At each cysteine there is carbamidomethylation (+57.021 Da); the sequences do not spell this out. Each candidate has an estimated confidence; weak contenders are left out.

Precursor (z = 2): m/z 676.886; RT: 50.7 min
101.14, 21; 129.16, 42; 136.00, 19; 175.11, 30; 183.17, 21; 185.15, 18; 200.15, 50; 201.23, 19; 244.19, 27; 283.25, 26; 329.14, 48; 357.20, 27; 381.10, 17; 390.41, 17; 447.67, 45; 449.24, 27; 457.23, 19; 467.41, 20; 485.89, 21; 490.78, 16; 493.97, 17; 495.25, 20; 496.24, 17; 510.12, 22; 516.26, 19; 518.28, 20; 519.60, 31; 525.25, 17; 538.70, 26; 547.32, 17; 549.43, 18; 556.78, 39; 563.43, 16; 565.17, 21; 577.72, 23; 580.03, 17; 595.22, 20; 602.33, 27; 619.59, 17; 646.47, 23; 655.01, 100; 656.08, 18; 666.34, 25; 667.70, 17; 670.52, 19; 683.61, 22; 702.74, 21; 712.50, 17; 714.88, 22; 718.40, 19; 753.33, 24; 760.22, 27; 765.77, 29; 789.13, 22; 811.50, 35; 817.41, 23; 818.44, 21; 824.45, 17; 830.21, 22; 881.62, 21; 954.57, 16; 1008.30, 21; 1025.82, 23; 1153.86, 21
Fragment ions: y1 175.11; y3 329.14; y4 457.23; y6 683.61; y7 811.50; y9 1025.82; y10 1153.86; b2 200.15; b6 670.52; b2-NH3 183.17; b5-NH3 525.25
Leading candidate: AQQTLQLLQPGR - 0.99
Calculated monoisotopic mass: 1351.7572 Da; Cleavages seen: 7 of 11; Source protein: Uncharacterized protein (TGME49_209280, S8FEX8); Position in protein: 995-1006; Order taken from the database: A1-Q2, T4-L5, P10-G11

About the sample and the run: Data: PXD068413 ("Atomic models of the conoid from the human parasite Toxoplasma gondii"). Species: Toxoplasma gondii. The digest was prepared with trypsin. Measured on Orbitrap Eclipse. MS2 resolution: low (0.5 m/z tolerance).